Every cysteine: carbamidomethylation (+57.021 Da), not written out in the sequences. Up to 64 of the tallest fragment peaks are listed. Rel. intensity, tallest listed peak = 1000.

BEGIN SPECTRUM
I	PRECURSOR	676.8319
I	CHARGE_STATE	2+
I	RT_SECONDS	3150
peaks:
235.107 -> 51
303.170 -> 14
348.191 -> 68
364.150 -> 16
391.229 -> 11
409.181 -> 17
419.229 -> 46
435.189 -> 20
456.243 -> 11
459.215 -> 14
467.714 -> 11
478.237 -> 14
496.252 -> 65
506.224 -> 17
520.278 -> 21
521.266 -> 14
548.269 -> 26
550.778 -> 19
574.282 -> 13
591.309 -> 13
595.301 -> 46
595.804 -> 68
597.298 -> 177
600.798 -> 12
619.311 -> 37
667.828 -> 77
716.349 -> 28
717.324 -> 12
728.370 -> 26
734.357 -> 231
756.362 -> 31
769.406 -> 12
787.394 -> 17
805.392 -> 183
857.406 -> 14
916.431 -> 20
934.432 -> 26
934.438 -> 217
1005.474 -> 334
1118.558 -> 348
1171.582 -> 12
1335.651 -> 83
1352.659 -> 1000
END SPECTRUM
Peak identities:
precursor 1352.66
y10 1118.56
y9 1005.47
y6 734.36
y8 934.44
y7 805.39
y5 597.30
precursor-H2O²⁺ 667.83
b3 348.19
y4 496.25
b2 235.11
y11²⁺ 595.30
b4 419.23
b6 619.31
b7 756.36
y6-H2O 716.35
a7 728.37
b5 548.27
a5 520.28
y8-H2O 916.43
y10-H2O²⁺ 550.78
int. AEAH 409.18
b8 857.41
y4-H2O 478.24
a6 591.31
y11-H2O 1171.58
y6-NH3 717.32
Best match: YALAEAHTTYGR, 99%
PTMs: none; Monoisotopic mass: 1351.6521 Da; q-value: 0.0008; Protein: Small ribosomal subunit protein uS3 (rpsC, A5FMZ4); Measured neutral mass: 1351.649 Da

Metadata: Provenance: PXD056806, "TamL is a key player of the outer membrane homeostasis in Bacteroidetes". Origin (species): Flavobacterium johnsoniae. Recorded for this sample: medium: CYE medium. Enzymatic digestion was performed using trypsin. Recorded on timsTOF Pro.